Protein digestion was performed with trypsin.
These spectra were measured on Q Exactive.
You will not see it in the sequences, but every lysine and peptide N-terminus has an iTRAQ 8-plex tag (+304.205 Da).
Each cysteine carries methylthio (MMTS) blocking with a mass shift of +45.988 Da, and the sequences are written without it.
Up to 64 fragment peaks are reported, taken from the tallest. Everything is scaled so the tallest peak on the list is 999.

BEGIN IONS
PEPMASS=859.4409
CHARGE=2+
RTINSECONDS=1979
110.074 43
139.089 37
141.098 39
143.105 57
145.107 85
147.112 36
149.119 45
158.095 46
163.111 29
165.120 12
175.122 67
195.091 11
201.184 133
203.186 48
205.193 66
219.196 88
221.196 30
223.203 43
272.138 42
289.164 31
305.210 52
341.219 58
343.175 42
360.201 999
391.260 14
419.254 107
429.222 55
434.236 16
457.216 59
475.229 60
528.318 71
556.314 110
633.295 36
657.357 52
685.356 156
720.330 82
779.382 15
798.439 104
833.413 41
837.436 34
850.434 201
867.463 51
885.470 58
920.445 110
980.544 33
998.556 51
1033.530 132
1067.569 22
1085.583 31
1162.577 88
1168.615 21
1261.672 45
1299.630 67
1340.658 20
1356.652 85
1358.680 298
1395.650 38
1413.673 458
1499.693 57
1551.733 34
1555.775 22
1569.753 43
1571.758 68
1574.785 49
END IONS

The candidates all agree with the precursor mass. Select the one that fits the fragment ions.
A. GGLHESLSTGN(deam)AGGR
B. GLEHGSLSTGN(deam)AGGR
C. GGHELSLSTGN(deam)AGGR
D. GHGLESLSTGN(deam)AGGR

C - GGHELSLSTGN(deam)AGGR.

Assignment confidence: 0.99
Interpreted peaks:
y4: 360.20
b11: 1358.68
prec-18(2+): 850.43
b4: 685.36
y11: 1033.53
y10: 920.45
b3: 556.31
b2: 419.25
b5: 798.44
y12: 1162.58
y14: 1356.65
y8: 720.33
a3: 528.32
y1: 175.12
y13: 1299.63
y5: 475.23
b6: 885.47
whole tag: 305.21
b7: 998.56
b6-18: 867.46
y1-17: 158.10
imm H: 110.07
y3-17: 272.14
y4-17: 343.18
y9: 833.41
y7: 633.30
b7-18: 980.54
b8: 1085.58
y3: 289.16
b8-18: 1067.57
b9-18: 1168.62
b11-18: 1340.66
a2: 391.26